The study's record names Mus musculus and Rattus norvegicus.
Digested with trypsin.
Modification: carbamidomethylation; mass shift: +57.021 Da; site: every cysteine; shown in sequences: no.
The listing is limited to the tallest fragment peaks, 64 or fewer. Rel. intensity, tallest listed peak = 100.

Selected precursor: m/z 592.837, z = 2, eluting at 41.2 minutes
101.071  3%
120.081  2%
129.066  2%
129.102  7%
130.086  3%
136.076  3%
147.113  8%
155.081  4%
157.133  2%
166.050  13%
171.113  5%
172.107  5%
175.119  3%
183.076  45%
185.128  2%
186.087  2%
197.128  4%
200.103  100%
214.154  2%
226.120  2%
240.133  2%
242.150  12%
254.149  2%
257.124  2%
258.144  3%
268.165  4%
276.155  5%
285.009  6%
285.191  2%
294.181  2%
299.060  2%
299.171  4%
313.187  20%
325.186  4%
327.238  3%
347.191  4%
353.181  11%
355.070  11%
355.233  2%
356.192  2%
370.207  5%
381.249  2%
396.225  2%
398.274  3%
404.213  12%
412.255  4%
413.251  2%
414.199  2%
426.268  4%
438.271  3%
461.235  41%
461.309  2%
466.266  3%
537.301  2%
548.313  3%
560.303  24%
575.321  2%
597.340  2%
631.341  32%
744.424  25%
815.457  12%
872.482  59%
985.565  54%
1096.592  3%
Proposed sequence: AGLQAK(fo)IQEAK
Confidence in the match: fair
Competing matches: AGLQAK(fo)IQAEK (speculative)
The peaks leave doubt about the order of one residue pair.
Precursor neutral mass: 1183.659 Da
Annotated peaks (top candidate): 101.07 is a2, 129.07 is b2, 129.10 is y1-H2O, 130.09 is y1-NH3, 147.11 is y1, 214.15 is a3, 242.15 is b3, 299.17 is b6²⁺, 347.19 is y3, 353.18 is b4-NH3, 370.21 is b4, 548.31 is y10-H2O²⁺, 597.34 is b6, 744.42 is y6, 815.46 is y7, 1096.59 is y10-NH3